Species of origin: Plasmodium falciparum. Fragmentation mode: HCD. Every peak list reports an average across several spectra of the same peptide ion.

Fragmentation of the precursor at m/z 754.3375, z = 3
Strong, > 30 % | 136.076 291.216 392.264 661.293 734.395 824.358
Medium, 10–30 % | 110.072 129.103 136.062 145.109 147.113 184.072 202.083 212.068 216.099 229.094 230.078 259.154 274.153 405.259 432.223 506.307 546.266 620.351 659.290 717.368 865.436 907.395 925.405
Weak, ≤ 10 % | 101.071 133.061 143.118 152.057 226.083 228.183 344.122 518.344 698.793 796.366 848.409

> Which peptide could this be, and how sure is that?
[iTRAQ4plex]-ESANDYTNDNQMNNNTK[iTRAQ4plex]
Confidence in the match: 99%
Alternative assignments: none

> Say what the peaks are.
101.071 [imm Q], 136.076 [imm Y], 145.109 [tag ion], 202.083 [internal ND-CO], 216.099 [internal TN], 229.094 [internal NN], 230.078 [internal ND], 274.153 [b1], 291.216 [y1], 344.122 [internal NDN], 392.264 [y2], 432.223 [b3], 506.307 [y3], 546.266 [b4], 620.351 [y4], 661.293 [b5], 717.368 [y5-NH3], 734.395 [y5], 796.366 [a6], 824.358 [b6], 848.409 [y6-NH3], 865.436 [y6], 907.395 [b7-H2O], 925.405 [b7]

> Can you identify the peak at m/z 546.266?
At m/z 546.266 the ion is b4, which denotes the first 4 residues (ESAN), charge 1+.

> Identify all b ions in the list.
b1, b3, b4, b5, b6 and b7.

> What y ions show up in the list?
y1, y2, y3, y4, y5 and y6.